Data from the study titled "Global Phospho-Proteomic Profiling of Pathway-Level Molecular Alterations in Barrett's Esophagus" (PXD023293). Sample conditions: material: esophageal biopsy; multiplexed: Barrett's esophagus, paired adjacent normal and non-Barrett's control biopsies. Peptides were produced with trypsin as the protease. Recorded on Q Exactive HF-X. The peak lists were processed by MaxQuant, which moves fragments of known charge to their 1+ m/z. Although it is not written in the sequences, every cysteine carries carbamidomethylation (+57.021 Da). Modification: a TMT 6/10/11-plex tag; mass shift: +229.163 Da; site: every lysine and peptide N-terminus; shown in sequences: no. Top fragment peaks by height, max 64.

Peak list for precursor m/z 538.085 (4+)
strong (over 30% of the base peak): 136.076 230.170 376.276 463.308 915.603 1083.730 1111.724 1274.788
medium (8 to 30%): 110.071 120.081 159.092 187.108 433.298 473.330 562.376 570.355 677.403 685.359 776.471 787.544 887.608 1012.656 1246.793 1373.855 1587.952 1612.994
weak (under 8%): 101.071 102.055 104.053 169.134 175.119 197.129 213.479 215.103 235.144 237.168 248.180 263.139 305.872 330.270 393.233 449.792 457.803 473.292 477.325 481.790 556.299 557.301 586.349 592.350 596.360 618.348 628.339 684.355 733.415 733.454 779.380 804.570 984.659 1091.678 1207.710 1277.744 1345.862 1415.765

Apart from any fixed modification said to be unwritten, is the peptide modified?
No reportable modification.

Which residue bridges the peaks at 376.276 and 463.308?
The difference is 87.032, which corresponds to serine (S), residue mass 87.032.

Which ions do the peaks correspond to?
- y1, 376.276
- y2, 463.308
- y3, 562.376
- y4, 677.403
- y5, 776.471
- b3, 787.544
- b4, 915.603
- b5, 1012.656
- b6, 1111.724
- b7, 1274.788
- b8, 1373.855
- b10, 1587.952
- b4-17^2+, 449.792
- a4, 887.608
- a5, 984.659
- a6, 1083.730
- a7, 1246.793
- a8, 1345.862
- int PV-28, 169.134
- int VS, 187.108
- int PV, 197.129
- int VD, 215.103
- int VY-28, 235.144
- int VY, 263.139
- imm. Q, 101.071
- imm. Y, 136.076
- whole tag, 230.170

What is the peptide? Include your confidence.
1) TVKQPVYVVDVSK: 99%

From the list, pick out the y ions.
y1, y2, y3, y4 and y5.

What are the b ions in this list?
b3, b4, b5, b6, b7, b8 and b10.

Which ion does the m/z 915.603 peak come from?
Identity of m/z 915.603: b4 - the first 4 residues (TVKQ), charge 1+.